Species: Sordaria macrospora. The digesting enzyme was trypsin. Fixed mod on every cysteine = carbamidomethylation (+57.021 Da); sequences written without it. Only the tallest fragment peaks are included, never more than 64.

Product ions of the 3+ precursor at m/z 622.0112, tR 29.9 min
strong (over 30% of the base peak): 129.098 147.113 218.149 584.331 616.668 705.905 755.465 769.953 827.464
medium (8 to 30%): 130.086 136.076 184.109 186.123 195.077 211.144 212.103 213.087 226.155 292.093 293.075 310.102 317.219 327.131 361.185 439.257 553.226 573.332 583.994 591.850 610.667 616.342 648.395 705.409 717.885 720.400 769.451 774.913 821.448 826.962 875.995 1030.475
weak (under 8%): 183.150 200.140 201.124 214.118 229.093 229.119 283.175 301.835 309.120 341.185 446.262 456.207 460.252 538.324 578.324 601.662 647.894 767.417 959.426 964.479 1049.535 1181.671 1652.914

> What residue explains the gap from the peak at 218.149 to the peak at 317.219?
The two peaks differ by 99.070; this matches valine (V), residue mass 99.068.

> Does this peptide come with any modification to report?
Yes. Reportable: deamidation on N3.

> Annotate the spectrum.
147.113: y1 +K
218.149: y2 +A
317.219: y3 +V
446.262: y4 +E
755.465: y7 +PLV
1181.671: y12
647.894: y13^2 +L
705.409: y14^2 +D
769.451: y15^2 +K
1652.914: y16 +N[+0.9840]
826.962: y16^2
583.994: y17^3 +P
212.103: b2 +NP
327.131: b3 +N[+0.9840]
130.086: y1-17
200.140: y2-18
201.124: y2-17
195.077: b2-17
309.120: b3-18
310.102: b3-17
553.226: b5-17
184.109: a2
616.342: precursor-17^3
283.175: int GPK
439.257: int PLVE
456.207: int PN[+0.9840]KD
538.324: int PLVEV

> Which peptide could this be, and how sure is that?
NPN[+0.9840]KDLGSGPKPLVEVAK (prob. 98%)